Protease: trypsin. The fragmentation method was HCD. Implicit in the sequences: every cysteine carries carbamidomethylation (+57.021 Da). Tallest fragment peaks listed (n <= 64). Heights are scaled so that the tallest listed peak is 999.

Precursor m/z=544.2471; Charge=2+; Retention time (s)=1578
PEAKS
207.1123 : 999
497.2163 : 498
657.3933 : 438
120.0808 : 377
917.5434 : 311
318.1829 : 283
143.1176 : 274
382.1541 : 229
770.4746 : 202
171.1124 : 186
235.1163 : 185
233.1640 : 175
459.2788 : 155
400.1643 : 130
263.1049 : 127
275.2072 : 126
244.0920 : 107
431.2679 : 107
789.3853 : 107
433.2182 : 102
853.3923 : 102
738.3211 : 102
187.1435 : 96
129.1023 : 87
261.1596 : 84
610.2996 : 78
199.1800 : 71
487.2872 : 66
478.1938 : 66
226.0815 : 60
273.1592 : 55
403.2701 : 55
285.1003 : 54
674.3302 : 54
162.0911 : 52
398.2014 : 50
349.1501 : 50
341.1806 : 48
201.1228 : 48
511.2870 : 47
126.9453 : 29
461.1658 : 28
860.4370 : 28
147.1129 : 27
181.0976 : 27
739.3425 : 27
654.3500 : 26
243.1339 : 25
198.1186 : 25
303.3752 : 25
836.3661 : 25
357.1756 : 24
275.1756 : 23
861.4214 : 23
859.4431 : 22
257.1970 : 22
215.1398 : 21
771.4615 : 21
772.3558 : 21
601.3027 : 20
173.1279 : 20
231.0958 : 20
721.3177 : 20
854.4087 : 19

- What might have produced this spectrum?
  SFNELPHM(ox)P
Chance of being right: 99%

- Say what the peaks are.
  263.1049 is y2; 400.1643 is y3; 497.2163 is y4; 610.2996 is y5; 739.3425 is y6; 853.3923 is y7; 349.1501 is b3; 478.1938 is b4; 382.1541 is y3-H2O; 433.2182 is y4-CH4SO; 789.3853 is y7-CH4SO; 836.3661 is y7-NH3; 461.1658 is b4-NH3; 207.1123 is a2; 357.1756 is internal NEL; 120.0808 is imm F
Another precursor seems to contribute: AVFIIGPDKK (2+, m/z 544.33): 147.1129 is y1; 171.1124 is b2; 275.2072 is y2; 318.1829 is b3; 431.2679 is b4; 487.2872 is y4; 657.3933 is y6; 770.4746 is y7; 917.5434 is y8